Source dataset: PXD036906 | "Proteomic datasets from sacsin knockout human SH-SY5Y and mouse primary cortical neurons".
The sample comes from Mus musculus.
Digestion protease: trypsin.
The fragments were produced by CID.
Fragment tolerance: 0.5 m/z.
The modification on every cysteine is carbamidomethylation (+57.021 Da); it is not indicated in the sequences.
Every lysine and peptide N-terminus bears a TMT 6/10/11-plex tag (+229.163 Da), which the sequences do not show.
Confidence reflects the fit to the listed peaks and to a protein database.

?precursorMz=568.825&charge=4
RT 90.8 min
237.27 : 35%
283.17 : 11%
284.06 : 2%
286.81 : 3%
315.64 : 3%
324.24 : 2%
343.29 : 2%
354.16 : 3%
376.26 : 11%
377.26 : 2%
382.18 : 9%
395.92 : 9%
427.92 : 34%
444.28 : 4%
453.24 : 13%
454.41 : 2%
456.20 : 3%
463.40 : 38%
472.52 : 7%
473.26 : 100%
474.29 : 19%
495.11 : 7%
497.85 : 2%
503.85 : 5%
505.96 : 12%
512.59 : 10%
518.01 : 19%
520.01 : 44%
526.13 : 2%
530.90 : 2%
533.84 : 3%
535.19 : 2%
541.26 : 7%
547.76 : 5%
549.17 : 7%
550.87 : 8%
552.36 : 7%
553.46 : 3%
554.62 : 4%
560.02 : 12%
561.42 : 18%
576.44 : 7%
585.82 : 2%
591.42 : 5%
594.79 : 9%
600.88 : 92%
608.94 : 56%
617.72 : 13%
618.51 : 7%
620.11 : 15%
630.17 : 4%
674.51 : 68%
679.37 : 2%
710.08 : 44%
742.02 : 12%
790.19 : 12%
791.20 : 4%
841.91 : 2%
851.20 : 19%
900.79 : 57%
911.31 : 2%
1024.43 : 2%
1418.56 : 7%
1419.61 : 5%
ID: ITGECPFSLLAPGQVPK, probability 0.99
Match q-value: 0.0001
Protein: Guanylate cyclase soluble subunit alpha-1 (Gucy1a1, Q9ERL9)
Location: 11-27
Peak annotations: 376.26: y1+ +K, 473.26: y2+ +P, 237.27: y2++, 286.81: y3++ +V, 427.92: y6++ +PGQ, 463.40: y7++ +A, 520.01: y8++ +L, 576.44: y9++ +L, 620.11: y10++ +S, 742.02: y12++ +PF, 343.29: b1+ +I, 444.28: b2+ +T, 630.17: b4+ +GE, 790.19: b5+ +C, 395.92: b5++, 518.01: b7++ +PF, 561.42: b8++ +S, 617.72: b9++ +L, 674.51: b10++ +L, 1418.56: b11+ +A, 710.08: b11++, 851.20: b14++ +PGQ, 900.79: b15++ +V, 456.20: y2-NH3+, 552.36: b8-H2O++, 608.94: b9-H2O++, 841.91: b14-H2O++, 377.26: y1+ iso1, 474.29: y2+ iso1, 791.20: b5+ iso1, 1419.61: b11+ iso1